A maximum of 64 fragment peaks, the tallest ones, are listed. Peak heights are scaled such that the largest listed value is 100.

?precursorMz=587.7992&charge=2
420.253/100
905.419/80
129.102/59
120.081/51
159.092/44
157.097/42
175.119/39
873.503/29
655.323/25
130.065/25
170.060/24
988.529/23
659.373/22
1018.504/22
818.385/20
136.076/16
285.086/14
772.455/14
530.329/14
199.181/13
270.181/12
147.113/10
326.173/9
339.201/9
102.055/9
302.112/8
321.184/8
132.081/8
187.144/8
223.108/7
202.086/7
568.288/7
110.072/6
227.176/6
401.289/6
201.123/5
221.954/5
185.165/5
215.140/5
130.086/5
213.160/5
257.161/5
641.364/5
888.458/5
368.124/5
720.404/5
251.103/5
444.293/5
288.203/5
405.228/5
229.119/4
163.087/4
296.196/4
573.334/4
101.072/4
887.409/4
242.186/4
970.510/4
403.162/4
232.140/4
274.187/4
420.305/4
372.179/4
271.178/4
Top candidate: [Carbamyl]-LISYSYMVR, 99%
Formula: C53H83N13O15S; Calculated monoisotopic mass: 1173.5852 Da; Precursor error: -1.2 ppm; Bonds covered: 8 of 8; Protein match: Epoxide hydrolase 1 (EPHX1, P07099); Position in protein: 420-428; Protein's organism: Homo sapiens; Neutral mass: 1173.584 Da; Order not fixed by the main ion series: none
Identified fragments:
420.253/100 "unknown"
905.419/80 "y7+"
129.102/59 "a1+"
120.081/51 "unknown"
159.092/44 "unknown"
157.097/42 "b1+"
175.119/39 "y1+"
873.503/29 "unknown"
655.323/25 "y5+"
130.065/25 "unknown"
170.060/24 "unknown"
988.529/23 "unknown"
659.373/22 "unknown"
1018.504/22 "y8+"
818.385/20 "y6+"
136.076/16 "imm. Y"
285.086/14 "unknown"
772.455/14 "unknown"
530.329/14 "unknown"
199.181/13 "unknown"
270.181/12 "b2+"
147.113/10 "unknown"
326.173/9 "unknown"
339.201/9 "b3-H2O+"
102.055/9 "unknown"
302.112/8 "unknown"
321.184/8 "unknown"
132.081/8 "unknown"
187.144/8 "unknown"
223.108/7 "unknown"
202.086/7 "unknown"
568.288/7 "y4+"
110.072/6 "unknown"
227.176/6 "unknown"
401.289/6 "unknown"
201.123/5 "unknown"
221.954/5 "unknown"
185.165/5 "unknown"
215.140/5 "unknown"
130.086/5 "unknown"
213.160/5 "unknown"
257.161/5 "y2-NH3+"
641.364/5 "unknown"
888.458/5 "unknown"
368.124/5 "unknown"
720.404/5 "unknown"
251.103/5 "unknown"
444.293/5 "unknown"
288.203/5 "unknown"
405.228/5 "y3+"
229.119/4 "unknown"
163.087/4 "unknown"
296.196/4 "unknown"
573.334/4 "unknown"
101.072/4 "unknown"
887.409/4 "y7-H2O+"
242.186/4 "a2+"
970.510/4 "unknown"
403.162/4 "unknown"
232.140/4 "unknown"
274.187/4 "y2+"
420.305/4 "unknown"
372.179/4 "unknown"
271.178/4 "unknown"

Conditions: Origin (species): Homo sapiens. Sample details: material: liver tissue; method: LC-MS/MS, Q Exactive HF. Digested with trypsin. Fragmentation used: HCD.